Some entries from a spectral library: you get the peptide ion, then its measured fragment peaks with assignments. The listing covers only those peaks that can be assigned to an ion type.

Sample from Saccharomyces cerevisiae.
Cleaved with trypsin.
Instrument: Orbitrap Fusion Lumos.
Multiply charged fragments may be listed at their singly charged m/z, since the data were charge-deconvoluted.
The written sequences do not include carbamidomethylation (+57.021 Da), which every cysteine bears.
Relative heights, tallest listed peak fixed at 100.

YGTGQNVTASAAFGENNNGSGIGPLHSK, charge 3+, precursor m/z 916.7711
<peaks>
Peak: 212.103 / 14 (internal ASA-H2O)
Peak: 221.093 / 14 (b2+)
Peak: 230.114 / 13 (internal ASA)
Peak: 234.145 / 29 (y2+)
Peak: 371.205 / 39 (y3+)
Peak: 448.187 / 46 (internal FGEN)
Peak: 507.221 / 16 (b5+)
Peak: 581.342 / 23 (y5+)
Peak: 620.355 / 12 (y6-H2O+)
Peak: 638.362 / 100 (y6+)
Peak: 720.338 / 13 (b7+)
Peak: 808.465 / 28 (y8+)
Peak: 895.498 / 30 (y9+)
Peak: 952.522 / 63 (y10+)
Peak: 1006.480 / 16 (y21-NH3++)
Peak: 1066.568 / 28 (y11+)
Peak: 1104.504 / 18 (b12-NH3+)
Peak: 1121.553 / 16 (y23++)
Peak: 1180.608 / 37 (y12+)
Peak: 1277.625 / 22 (y13-NH3+)
Peak: 1294.649 / 25 (y13+)
Peak: 1463.696 / 45 (y15-NH3+)
Peak: 1480.719 / 82 (y15+)
Peak: 2028.978 / 65 (y21+)
</peaks>
Confidence: high

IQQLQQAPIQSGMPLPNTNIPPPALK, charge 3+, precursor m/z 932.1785
<peaks>
Peak: 183.149 / 13 (internal PI-CO)
Peak: 211.144 / 11 (internal PI)
Peak: 212.103 / 7 (internal PN)
Peak: 225.123 / 4 (b2-NH3+)
Peak: 242.150 / 14 (b2+)
Peak: 257.125 / 4 (internal QQ)
Peak: 260.197 / 7 (y2+)
Peak: 339.204 / 10 (internal PIQ)
Peak: 353.184 / 5 (b3-NH3+)
Peak: 370.210 / 22 (b3+)
Peak: 427.194 / 9 (internal PNTN)
Peak: 428.289 / 8 (y4+)
Peak: 483.258 / 4 (internal PIQSG)
Peak: 483.294 / 7 (b4+)
Peak: 525.341 / 15 (y5+)
Peak: 540.279 / 12 (internal PNTNI)
Peak: 572.328 / 4 (y11-H2O++)
Peak: 583.357 / 7 (a5+)
Peak: 611.349 / 5 (b5+)
Peak: 614.299 / 6 (internal PIQSGM)
Peak: 622.393 / 100 (y6+)
Peak: 735.482 / 4 (y7+)
Peak: 739.408 / 7 (b6+)
Peak: 792.435 / 6 (b7-H2O+)
Peak: 793.424 / 4 (b7-NH3+)
Peak: 810.447 / 23 (b7+)
Peak: 1003.566 / 5 (b9-NH3+)
Peak: 1020.587 / 8 (b9+)
Peak: 1161.666 / 62 (y11+)
Peak: 1371.800 / 54 (y13+)
</peaks>
Confidence: high